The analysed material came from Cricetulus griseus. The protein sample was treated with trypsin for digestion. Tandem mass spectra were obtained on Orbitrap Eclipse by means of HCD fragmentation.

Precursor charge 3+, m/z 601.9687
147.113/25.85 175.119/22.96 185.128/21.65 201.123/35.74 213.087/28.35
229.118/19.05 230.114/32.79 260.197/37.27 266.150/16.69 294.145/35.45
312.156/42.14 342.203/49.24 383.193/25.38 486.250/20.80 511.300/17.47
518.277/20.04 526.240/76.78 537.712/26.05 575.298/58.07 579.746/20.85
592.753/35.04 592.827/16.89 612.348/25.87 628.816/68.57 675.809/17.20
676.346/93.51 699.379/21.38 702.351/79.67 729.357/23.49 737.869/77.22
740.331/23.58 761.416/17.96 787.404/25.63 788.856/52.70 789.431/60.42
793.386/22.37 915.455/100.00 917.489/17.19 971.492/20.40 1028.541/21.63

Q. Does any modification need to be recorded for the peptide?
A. None.

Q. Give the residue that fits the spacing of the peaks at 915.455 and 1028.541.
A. The step is 113.086; leucine or isoleucine (L/I) has residue mass 113.084 and matches it.

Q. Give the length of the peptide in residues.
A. The peptide has 16 residues.

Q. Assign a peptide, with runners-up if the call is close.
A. ETVAFNNISEHQSSLK
Match probability: 0.99

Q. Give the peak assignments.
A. {"147.11": "y(1)", "260.20": "y(2)", "699.38": "y(6)", "915.46": "y(8)", "1028.54": "y(9)", "628.82": "y(11)++", "702.35": "y(12)++", "737.87": "y(13)++", "787.40": "y(14)++", "729.36": "y(13)-NH3++", "213.09": "b(2)-H2O", "312.16": "b(3)-H2O", "383.19": "b(4)-H2O"}

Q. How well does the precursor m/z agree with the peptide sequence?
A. Calc. m/z 601.9672, error +2.4 ppm.